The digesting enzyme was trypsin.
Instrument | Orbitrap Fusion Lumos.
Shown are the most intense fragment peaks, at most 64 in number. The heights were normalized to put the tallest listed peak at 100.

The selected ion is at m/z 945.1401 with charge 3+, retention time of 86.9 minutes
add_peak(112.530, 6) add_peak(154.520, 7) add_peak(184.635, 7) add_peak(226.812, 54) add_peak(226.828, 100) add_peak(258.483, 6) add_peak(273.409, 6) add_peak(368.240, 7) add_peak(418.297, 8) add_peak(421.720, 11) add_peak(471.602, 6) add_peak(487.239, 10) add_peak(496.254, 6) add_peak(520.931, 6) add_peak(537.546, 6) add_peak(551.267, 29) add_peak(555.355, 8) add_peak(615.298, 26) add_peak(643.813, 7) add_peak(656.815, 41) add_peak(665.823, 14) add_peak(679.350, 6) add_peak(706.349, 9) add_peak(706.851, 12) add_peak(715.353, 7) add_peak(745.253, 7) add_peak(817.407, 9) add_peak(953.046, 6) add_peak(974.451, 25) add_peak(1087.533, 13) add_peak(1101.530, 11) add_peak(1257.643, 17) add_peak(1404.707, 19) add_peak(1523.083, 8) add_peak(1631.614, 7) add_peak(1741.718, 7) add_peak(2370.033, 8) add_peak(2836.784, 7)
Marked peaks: 418.297 b1, 421.720 b5²⁺, 487.239 b6²⁺, 551.267 b7²⁺, 555.355 b2, 615.298 b8²⁺, 656.815 b9-H2O²⁺, 665.823 b9²⁺, 706.349 b10-H2O²⁺, 706.851 b10-H2O²⁺ isotope, 715.353 b10²⁺, 817.407 b12²⁺, 974.451 y8, 1087.533 y9, 1101.530 b7, 1257.643 y11, 1404.707 y12
Best hit: [TMTpro]-IHN[Deamidated]GDMQQTVFGILGINEEEQR (strong, 95%)
Molecular formula: C115[13C]7H194N32[15N]2O41S | Calculated monoisotopic mass: 2832.4037 Da | Matched intensity: 49% | Bond coverage: 12 of 21 | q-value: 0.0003